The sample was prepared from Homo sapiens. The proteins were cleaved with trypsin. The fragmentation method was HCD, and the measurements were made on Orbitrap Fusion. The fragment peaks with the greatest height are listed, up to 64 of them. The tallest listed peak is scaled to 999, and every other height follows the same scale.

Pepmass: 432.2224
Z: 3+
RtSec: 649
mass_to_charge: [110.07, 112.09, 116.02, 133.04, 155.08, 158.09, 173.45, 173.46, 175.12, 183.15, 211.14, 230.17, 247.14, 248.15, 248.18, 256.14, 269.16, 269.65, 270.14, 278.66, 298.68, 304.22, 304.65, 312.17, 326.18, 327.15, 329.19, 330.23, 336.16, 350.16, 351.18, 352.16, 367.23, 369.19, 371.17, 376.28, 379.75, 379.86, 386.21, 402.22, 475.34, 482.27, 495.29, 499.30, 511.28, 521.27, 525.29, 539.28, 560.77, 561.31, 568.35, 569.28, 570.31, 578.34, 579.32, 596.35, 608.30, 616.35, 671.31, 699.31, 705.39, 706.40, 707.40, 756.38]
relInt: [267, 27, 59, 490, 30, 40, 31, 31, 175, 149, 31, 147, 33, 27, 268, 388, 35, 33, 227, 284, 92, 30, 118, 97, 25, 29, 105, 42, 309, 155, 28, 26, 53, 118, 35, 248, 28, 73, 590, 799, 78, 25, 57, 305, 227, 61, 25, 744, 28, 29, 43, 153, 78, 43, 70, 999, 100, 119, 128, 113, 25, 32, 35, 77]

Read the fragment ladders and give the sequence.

The precursor appears at m/z 432.2224 with charge 3+; its neutral mass is 1293.645 Da.

y ladder from the C-terminus, baseline water + proton = 19.018:
y1 175.12: +156.10 = R
y3 329.19: +154.07 = possibly G + P (order not shown)
y4 386.21: +57.02 = G
y5 499.30: +113.09 = L/I
y6 596.35: +97.05 = P
y7 756.38: +160.03 = C(+57.02)
Taking the last y ion from MH+ leaves 538.27 = an unresolved gap

b-ion series, N-terminus onward, starting at 1.007 (a proton):
b2 402.22: +401.21 = possibly D + G, after taking off the terminal +229.16 (order not shown)
b3 539.28: +137.06 = H
b4 699.31: +160.03 = C(+57.02)

What the steps support is [gap 401.21]HC[+57.0215]PLG[gap 154.07]R; they leave the rest open. I and L are not distinguished.

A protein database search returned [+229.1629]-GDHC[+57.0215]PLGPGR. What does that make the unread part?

The gap of 401.21 is [+229.1629]-GD, calculated 401.211.
The gap of 154.07 is PG, calculated 154.074.
The whole peptide comes to 1293.645 Da, against 1293.645 measured.

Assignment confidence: 99%
Assignments: 110.07 (immonium H), 112.09 (immonium R-NH3), 133.04 (immonium C(cam)), 155.08 (internal-GP), 158.09 (y1-NH3), 175.12 (y1), 183.15 (internal-PL-CO), 211.14 (internal-PL), 230.17 (intact tag), 270.14 (b3++), 298.68 (y6++), 312.17 (y3-NH3), 329.19 (y3), 350.16 (b4++), 369.19 (y4-NH3), 371.17 (internal-C[+57.0215]PL), 386.21 (y4), 402.22 (b2), 482.27 (y5-NH3), 499.30 (y5), 511.28 (a3), 521.27 (b3-H2O), 539.28 (b3), 579.32 (y6-NH3), 596.35 (y6), 671.31 (a4), 699.31 (b4), 756.38 (y7)